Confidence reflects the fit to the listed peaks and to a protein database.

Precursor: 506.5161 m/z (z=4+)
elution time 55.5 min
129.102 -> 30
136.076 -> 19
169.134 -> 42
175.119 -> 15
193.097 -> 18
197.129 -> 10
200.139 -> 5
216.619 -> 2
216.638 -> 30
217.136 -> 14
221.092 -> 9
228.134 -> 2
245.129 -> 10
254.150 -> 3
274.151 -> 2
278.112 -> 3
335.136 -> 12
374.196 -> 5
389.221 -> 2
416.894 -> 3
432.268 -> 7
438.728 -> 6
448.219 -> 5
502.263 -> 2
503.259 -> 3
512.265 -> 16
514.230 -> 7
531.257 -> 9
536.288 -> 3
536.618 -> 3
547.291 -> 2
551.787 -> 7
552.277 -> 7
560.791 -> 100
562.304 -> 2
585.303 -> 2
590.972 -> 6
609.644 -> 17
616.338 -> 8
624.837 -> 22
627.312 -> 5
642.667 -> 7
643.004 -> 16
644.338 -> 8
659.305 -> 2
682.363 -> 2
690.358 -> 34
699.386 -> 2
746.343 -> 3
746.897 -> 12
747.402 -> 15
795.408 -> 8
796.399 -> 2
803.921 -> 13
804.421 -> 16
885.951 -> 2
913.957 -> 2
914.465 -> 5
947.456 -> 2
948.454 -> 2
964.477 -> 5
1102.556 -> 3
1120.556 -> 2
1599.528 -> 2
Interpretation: PVGYNLMKPFLSEDTRR (secure, 99%)
Modifications: none
Formula: C90H143N25O26S
Calculated mass: 2022.0357 Da
Mass error: -0.2 ppm
Explained intensity: 88%
Protein: SEC14-like protein 3 (SEC14L3, Q9UDX4)
Labelled peaks: immonium Y at 136.076, a(2) at 169.134, y(1) at 175.119, int. GY-28 at 193.097, b(2) at 197.129, int. NL-28 at 200.139, y(3)^2+ at 216.638, int. LM-28 at 217.136, int. GY at 221.092, int. NL at 228.134, int. LM at 245.129, b(3) at 254.150, y(4)^2+ at 274.151, int. YN at 278.112, int. GYN at 335.136, y(9)^3+ at 374.196, y(10)^3+ at 416.894, y(3) at 432.268, y(7)^2+ at 438.728, int. GYNL at 448.219, precursor-17^4+ at 502.263, y(8)-18^2+ at 503.259, y(8)^2+ at 512.265, b(5)-17 at 514.230, b(5) at 531.257, y(13)^3+ at 536.288, y(13)^3+ isotope at 536.618, y(4) at 547.291, y(9)-18^2+ at 551.787, y(9)-17^2+ at 552.277, y(9)^2+ at 560.791, y(15)^3+ at 609.644, y(10)^2+ at 624.837, b(6)-17 at 627.312, y(16)^3+ at 642.667, y(16)^3+ isotope at 643.004, b(6) at 644.338, y(5)-17 at 659.305, y(11)^2+ at 690.358, y(6)-17 at 746.343, y(12)^2+ at 746.897, y(12)^2+ isotope at 747.402, y(13)-17^2+ at 795.408, b(14)^2+ at 796.399, y(13)^2+ at 803.921, y(13)^2+ isotope at 804.421, y(15)^2+ at 913.957, y(9)-18 at 1102.556

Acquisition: Derived from Homo sapiens. The spectra were recorded with HCD fragmentation.